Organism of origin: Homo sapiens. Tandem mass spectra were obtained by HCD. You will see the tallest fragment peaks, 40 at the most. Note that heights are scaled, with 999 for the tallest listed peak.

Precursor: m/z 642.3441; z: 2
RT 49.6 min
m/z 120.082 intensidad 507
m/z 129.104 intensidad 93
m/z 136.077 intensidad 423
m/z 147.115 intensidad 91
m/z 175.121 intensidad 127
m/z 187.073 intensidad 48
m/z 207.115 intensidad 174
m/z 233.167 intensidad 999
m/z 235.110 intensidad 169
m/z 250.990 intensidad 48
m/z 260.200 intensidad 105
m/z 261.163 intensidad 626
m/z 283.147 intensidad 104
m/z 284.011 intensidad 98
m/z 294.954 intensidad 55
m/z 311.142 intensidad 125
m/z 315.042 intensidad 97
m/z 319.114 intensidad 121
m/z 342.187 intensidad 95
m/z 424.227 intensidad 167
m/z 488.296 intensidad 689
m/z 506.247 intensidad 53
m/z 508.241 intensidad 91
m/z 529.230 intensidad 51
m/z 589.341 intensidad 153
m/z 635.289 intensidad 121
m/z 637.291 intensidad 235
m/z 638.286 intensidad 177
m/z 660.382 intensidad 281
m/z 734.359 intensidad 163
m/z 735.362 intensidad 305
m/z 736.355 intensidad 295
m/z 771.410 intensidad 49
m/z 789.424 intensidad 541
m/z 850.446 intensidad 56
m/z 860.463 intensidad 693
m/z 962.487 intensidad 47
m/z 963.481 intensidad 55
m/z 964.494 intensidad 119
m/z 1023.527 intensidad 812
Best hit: LFYAEATPMLK (prob. 0.99)
Modifications: none | Monoisotopic mass: 1282.6631 Da | Share of listed intensity explained: 74%
Assignments:
m/z 120.082 intensidad 507 [Imm-F]
m/z 129.104 intensidad 93 [y1-H2O]
m/z 136.077 intensidad 423 [Imm-Y]
m/z 147.115 intensidad 91 [y1]
m/z 175.121 intensidad 127 [?]
m/z 187.073 intensidad 48 [?]
m/z 207.115 intensidad 174 [int. YA-CO]
m/z 233.167 intensidad 999 [a2]
m/z 235.110 intensidad 169 [int. YA]
m/z 250.990 intensidad 48 [?]
m/z 260.200 intensidad 105 [y2]
m/z 261.163 intensidad 626 [b2]
m/z 283.147 intensidad 104 [int. FY-CO]
m/z 284.011 intensidad 98 [?]
m/z 294.954 intensidad 55 [?]
m/z 311.142 intensidad 125 [int. FY]
m/z 315.042 intensidad 97 [?]
m/z 319.114 intensidad 121 [?]
m/z 342.187 intensidad 95 [int. PML]
m/z 424.227 intensidad 167 [b3]
m/z 488.296 intensidad 689 [y4]
m/z 506.247 intensidad 53 [?]
m/z 508.241 intensidad 91 [?]
m/z 529.230 intensidad 51 [?]
m/z 589.341 intensidad 153 [y5]
m/z 635.289 intensidad 121 [?]
m/z 637.291 intensidad 235 [?]
m/z 638.286 intensidad 177 [?]
m/z 660.382 intensidad 281 [y6]
m/z 734.359 intensidad 163 [?]
m/z 735.362 intensidad 305 [?]
m/z 736.355 intensidad 295 [?]
m/z 771.410 intensidad 49 [y7-H2O]
m/z 789.424 intensidad 541 [y7]
m/z 850.446 intensidad 56 [?]
m/z 860.463 intensidad 693 [y8]
m/z 962.487 intensidad 47 [?]
m/z 963.481 intensidad 55 [?]
m/z 964.494 intensidad 119 [?]
m/z 1023.527 intensidad 812 [y9]